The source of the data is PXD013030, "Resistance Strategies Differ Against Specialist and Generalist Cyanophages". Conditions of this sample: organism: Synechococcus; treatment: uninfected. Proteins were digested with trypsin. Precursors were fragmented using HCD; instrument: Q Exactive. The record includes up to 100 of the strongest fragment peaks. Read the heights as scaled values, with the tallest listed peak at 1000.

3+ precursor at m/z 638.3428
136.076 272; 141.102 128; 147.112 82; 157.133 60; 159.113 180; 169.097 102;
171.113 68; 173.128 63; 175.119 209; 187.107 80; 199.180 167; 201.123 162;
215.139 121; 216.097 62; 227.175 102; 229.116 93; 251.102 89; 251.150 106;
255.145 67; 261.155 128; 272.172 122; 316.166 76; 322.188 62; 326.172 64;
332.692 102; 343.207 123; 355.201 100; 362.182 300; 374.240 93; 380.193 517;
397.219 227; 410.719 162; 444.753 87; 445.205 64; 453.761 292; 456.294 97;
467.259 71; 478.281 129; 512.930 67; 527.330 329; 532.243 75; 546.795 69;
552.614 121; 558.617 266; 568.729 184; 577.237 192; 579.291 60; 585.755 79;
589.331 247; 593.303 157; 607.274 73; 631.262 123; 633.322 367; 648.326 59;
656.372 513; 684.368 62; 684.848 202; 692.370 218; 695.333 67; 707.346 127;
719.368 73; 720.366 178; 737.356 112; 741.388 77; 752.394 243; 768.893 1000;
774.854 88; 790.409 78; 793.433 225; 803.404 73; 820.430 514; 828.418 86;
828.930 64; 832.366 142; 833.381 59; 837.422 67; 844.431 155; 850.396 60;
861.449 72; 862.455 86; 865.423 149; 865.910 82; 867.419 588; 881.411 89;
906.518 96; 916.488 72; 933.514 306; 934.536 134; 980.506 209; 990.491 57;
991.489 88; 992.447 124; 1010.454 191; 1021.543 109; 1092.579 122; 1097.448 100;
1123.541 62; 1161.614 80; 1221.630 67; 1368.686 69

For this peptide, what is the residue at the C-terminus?
K (lysine).

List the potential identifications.
1) LLDHNVQLLDYSQLNK (prob. 99%)

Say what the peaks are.
867.42 y7 | 820.43 b7 | 933.51 b8 | 136.08 Imm-Y | 589.33 y5 | 752.39 y6 | 692.37 b6 | 980.51 y8 | 199.18 a2 | 410.72 b7²⁺ | 593.30 b5 | 261.16 y2 | 227.18 b2 | 374.24 y3 | 147.11 y1 | 1161.61 b10 | 803.40 b7-NH3 | 916.49 b8-NH3 | 467.26 b8²⁺ | 850.40 y7-NH3
Probable second peptide in the scan: EIHPAFEADLHEALAPR (3+, m/z 639.33): 175.12 y1 | 272.17 y2 | 343.21 y3 | 380.19 b3 | 456.29 y4 | 527.33 y5 | 656.37 y6 | 793.43 y7 | 906.52 y8 | 1010.45 b9 | 1021.54 y9 | 1092.58 y10 | 1123.54 b10 | 1368.69 y12